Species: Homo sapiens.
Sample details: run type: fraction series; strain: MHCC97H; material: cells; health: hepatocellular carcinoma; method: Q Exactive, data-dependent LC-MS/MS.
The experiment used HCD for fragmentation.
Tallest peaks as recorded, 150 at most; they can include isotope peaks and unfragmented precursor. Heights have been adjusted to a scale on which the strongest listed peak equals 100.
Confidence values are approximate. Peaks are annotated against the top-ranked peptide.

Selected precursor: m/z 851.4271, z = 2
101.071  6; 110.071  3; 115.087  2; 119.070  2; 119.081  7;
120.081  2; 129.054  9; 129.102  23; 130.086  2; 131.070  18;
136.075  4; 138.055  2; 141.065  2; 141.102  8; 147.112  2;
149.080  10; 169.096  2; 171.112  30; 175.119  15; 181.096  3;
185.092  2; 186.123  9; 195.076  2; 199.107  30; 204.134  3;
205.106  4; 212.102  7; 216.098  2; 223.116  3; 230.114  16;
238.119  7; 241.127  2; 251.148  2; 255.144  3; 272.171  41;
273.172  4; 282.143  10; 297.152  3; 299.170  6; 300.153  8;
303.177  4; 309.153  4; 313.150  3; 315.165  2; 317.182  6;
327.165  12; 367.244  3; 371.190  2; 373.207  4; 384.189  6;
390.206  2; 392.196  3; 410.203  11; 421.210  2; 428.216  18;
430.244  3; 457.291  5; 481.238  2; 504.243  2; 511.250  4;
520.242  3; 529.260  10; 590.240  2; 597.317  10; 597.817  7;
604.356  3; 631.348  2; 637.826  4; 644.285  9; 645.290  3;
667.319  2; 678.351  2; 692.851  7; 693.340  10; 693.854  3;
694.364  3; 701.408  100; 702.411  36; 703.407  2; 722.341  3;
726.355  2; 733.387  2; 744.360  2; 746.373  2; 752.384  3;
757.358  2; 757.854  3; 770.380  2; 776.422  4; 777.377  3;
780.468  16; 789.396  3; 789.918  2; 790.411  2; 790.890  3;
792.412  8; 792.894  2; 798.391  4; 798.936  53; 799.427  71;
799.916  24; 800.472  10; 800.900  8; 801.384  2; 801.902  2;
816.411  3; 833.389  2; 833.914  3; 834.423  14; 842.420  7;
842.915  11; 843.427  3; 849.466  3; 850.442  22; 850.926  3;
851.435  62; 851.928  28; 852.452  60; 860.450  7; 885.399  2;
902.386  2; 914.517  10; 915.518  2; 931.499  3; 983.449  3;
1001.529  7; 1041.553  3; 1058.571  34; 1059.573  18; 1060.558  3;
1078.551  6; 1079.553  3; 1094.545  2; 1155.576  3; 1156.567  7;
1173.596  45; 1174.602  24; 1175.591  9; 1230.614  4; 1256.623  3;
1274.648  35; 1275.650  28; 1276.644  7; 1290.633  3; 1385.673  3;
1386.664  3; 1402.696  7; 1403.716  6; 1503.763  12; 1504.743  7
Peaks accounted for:
  101.071 immonium Q
  120.081 immonium F
  171.112 a_2
  181.096 b_2-H2O
  199.107 b_2
  212.102 int(TQ-H2O)
  230.114 int(TQ)
  282.143 b_3-H2O
  300.153 b_3
  309.153 int(PTQ-H2O)
  327.165 int(PTQ)
  410.203 b_4-H2O
  428.216 b_4
  457.291 y_4
  511.250 b_5-H2O
  529.260 b_5
  604.356 y_5
  637.826 y_12++
  644.285 b_6
  645.290 b_6 isotope
  692.851 y_13-H2O++
  693.340 y_13-NH3++
  701.408 y_6
  702.411 y_6 isotope
  752.384 y_14++
  800.472 y_7
  800.900 y_15++
  842.420 precursor-H2O++
  842.915 precursor-NH3++
  902.386 b_9
  914.517 y_8
  915.518 y_8 isotope
  983.449 b_10-H2O
  1041.553 y_10-NH3
  1058.571 y_10
  1059.573 y_10 isotope
  1155.576 y_11-H2O
  1156.567 y_11-NH3
  1173.596 y_11
  1174.602 y_11 isotope
  1256.623 y_12-H2O
  1274.648 y_12
  1275.650 y_12 isotope
  1276.644 y_12 2nd isotope
  1385.673 y_13-NH3
  1386.664 y_13-NH3 isotope
  1402.696 y_13
  1503.763 y_14
Peptide call: TPTQTN(+0.98)GSNVPFKPRG
Chance of being right: 99%
Could also be: none close
Elemental formula: C73H116N22O25
Calculated monoisotopic mass: 1700.8482 Da
Matched intensity: 45%